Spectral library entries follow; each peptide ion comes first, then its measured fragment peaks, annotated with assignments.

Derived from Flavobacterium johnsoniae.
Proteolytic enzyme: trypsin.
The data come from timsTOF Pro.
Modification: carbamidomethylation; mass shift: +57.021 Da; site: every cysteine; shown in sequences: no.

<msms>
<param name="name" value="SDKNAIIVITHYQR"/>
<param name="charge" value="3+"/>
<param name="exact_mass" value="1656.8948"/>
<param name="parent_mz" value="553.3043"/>
<mz>299.164 301.169 302.150 316.203 352.673 370.209 383.178 429.194 445.204 459.256 474.232 474.277 480.276 516.289 524.297 525.265 548.626 571.839 579.271 597.317 598.272 603.295 608.356 612.302 629.320 630.330 655.369 664.374 664.874 686.336 687.316 704.346 728.426 742.409 817.433 841.473 916.500 1029.572 1143.655 1455.849</mz>
<rel_int>90 129 185 147 363 95 100 160 97 97 108 110 110 92 136 97 145 136 104 136 121 426 103 269 186 293 100 170 181 104 140 999 106 558 458 192 221 107 144 437</rel_int>
<ann>"" "" "y4 2+" "" "y5 2+" "" "" "" "b4" "" "" "" "" "" "y13 3+" "" "" "y9 2+" "" "" "" "y4" "" "b6-NH3" "b6" "" "y11-H2O 2+" "y11 2+" "y11 2+ M+1" "y5-H2O" "y5-NH3" "y5" "y12 2+" "b7" "y6" "b8" "y7" "y8" "" "y12"</ann>
</msms>
Certainty: 0.99

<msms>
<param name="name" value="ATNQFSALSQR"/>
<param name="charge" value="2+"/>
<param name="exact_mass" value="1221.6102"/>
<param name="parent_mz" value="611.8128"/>
<mz>327.151 337.113 340.123 373.189 391.213 395.192 415.192 417.176 474.253 503.293 534.454 559.266 566.250 566.604 574.327 575.337 576.291 594.763 614.715 661.369 740.326 807.390 808.431 862.407 869.424 918.719 920.918 936.481 937.499 946.480 979.441 1045.494 1186.506</mz>
<rel_int>80 185 118 98 223 163 285 143 216 87 29 174 100 60 31 176 149 98 49 455 62 158 999 127 105 31 96 78 89 103 120 51 105</rel_int>
<ann>"" "" "" "y3-NH3" "" "" "b4" "" "" "y4" "" "" "" "" "y5" "" "y10 2+" "" "" "y6" "" "" "y7" "" "" "" "" "y8" "" "" "" "" ""</ann>
</msms>
Certainty: 0.99

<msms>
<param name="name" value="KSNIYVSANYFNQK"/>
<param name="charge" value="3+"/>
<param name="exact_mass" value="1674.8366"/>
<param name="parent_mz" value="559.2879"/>
<mz>303.667 331.176 372.187 389.217 390.169 398.238 415.270 425.229 426.230 442.208 443.261 467.224 477.189 482.176 482.882 489.302 515.537 536.213 536.280 547.310 553.242 553.578 569.801 589.299 606.325 650.259 656.812 676.811 683.820 699.345 704.858 705.390 732.282 774.415 792.422 813.385 824.351 960.484 971.472 972.466</mz>
<rel_int>121 118 182 202 113 155 129 110 149 121 334 115 134 197 152 155 113 113 594 118 115 130 107 190 620 106 123 110 109 662 113 724 107 275 733 999 118 107 149 182</rel_int>
<ann>"b5 2+" "" "y3-NH3" "y3" "" "" "" "" "b4-NH3" "" "b4" "" "" "" "" "" "" "" "y4" "" "internal YFNQ" "" "" "b5-NH3" "b5" "" "" "" "" "y5" "" "b6" "" "b7-H2O" "b7" "y6" "" "b9-NH3" "y8" ""</ann>
</msms>
Certainty: 0.99

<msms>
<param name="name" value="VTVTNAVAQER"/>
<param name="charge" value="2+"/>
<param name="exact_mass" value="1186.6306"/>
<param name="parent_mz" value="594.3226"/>
<mz>282.182 284.161 314.145 315.165 330.188 364.688 383.233 386.200 433.227 444.733 445.230 469.242 479.266 486.281 494.265 503.262 513.701 518.288 539.290 540.291 542.029 550.218 558.297 568.305 572.298 579.263 602.330 604.327 639.390 640.327 673.361 787.402 789.416 853.418 871.422 888.449 889.487 987.517 1088.558 1170.646</mz>
<rel_int>182 162 96 131 89 197 229 140 211 105 169 101 145 114 201 681 108 112 105 131 155 89 93 93 120 154 784 246 101 110 672 845 154 94 148 999 150 861 107 487</rel_int>
<ann>"b3-H2O" "" "" "internal VTN" "" "" "b4-H2O" "internal VTNA" "" "y8 2+" "" "" "" "" "y9 2+" "y4" "" "" "" "" "" "" "" "b6-H2O" "" "" "y5" "" "" "" "y6" "y7" "" "" "y8-NH3" "y8" "" "y9" "y10" ""</ann>
</msms>
Certainty: 0.99